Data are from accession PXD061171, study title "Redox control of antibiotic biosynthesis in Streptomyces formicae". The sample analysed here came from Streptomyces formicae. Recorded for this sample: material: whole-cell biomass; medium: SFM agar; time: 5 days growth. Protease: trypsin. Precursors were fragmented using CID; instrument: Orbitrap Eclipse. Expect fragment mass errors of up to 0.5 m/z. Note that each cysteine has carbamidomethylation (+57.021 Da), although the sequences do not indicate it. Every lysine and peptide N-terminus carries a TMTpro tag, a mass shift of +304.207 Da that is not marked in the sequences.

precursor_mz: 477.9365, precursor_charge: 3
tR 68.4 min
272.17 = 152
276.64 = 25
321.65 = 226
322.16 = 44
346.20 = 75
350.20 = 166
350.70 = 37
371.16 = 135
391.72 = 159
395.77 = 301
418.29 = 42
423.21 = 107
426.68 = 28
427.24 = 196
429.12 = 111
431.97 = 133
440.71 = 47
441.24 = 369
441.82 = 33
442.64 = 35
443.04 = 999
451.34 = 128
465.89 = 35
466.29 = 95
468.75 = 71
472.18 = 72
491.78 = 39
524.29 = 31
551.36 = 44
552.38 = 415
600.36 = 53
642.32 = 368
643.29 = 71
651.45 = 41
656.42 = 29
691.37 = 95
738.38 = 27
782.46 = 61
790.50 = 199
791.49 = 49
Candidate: LLCVPASDPR [very strong]
Modified residues: only the fixed ones | Error: +0.0 ppm | Matched intensity: 33% | Bonds covered: 5 of 9 | From protein: Inorganic pyrophosphatase (ppa, A0ABY3WD95) | Protein positions: 92-101 | Precursor neutral mass: 1430.788 Da
Peak labels:
  272.17 y2
  642.32 y6
  321.65 y6++
  371.16 y7++
  451.34 y8++
  418.29 b1
  691.37 b3
  790.50 b4
  395.77 b4++
  643.29 y6 isotope
  791.49 b4 isotope